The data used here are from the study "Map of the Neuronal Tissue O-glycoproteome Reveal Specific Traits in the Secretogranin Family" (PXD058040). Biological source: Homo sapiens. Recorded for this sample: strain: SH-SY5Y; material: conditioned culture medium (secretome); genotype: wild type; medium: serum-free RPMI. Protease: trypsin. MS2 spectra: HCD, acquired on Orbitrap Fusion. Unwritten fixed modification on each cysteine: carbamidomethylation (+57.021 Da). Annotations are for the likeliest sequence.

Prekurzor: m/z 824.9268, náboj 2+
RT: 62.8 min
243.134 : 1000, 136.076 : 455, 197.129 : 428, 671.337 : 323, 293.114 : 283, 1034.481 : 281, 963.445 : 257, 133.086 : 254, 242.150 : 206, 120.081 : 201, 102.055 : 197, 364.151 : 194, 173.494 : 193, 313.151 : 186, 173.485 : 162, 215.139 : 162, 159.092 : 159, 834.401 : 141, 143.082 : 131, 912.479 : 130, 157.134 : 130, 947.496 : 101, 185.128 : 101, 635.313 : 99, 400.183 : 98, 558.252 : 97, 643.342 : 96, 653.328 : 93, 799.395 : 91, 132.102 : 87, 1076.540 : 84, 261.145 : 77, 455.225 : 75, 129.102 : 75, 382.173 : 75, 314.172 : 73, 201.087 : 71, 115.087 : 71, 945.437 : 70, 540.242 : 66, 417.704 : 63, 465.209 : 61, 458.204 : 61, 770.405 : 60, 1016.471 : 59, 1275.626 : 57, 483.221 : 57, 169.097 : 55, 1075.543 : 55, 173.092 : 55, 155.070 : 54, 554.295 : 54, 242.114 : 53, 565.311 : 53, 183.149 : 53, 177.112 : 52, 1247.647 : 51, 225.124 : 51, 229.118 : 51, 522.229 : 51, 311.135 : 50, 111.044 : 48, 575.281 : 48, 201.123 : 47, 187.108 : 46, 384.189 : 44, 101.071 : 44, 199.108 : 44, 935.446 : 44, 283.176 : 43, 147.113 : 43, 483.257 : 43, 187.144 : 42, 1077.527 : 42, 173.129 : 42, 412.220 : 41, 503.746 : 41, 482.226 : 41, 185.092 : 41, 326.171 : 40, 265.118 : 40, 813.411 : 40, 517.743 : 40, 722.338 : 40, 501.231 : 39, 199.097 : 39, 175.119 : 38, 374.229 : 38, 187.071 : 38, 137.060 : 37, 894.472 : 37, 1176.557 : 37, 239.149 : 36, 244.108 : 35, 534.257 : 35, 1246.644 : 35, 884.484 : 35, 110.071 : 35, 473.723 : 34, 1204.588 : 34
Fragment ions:
mz,ion
102.06,E immonium
115.09,a2
132.10,y1
136.08,Y immonium
143.08,b2
242.11,internal PSG
242.15,b3
243.13,y2-H2O
261.15,y2
313.15,internal PSGA
314.17,internal EAL
364.15,internal YEA
374.23,y3
400.18,internal PSGAS
483.26,b6
501.23,internal PSGAST
554.30,b7
799.40,b10
884.48,a11
894.47,b11-H2O
912.48,b11
1075.54,b12
1204.59,b13
1275.63,b14
Proposed sequence: AAVPSGASTGIYEALEL
Certainty: 99%
Modifications: none
Theoretical neutral mass: 1647.8356 Da
Matched intensity: 35%
Cleavages seen: 11 of 16
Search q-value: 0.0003
Observed mass: 1647.839 Da
Peptide ends: one end was not made by the enzyme
Order not shown by the fragments: P4-G6, S8-G10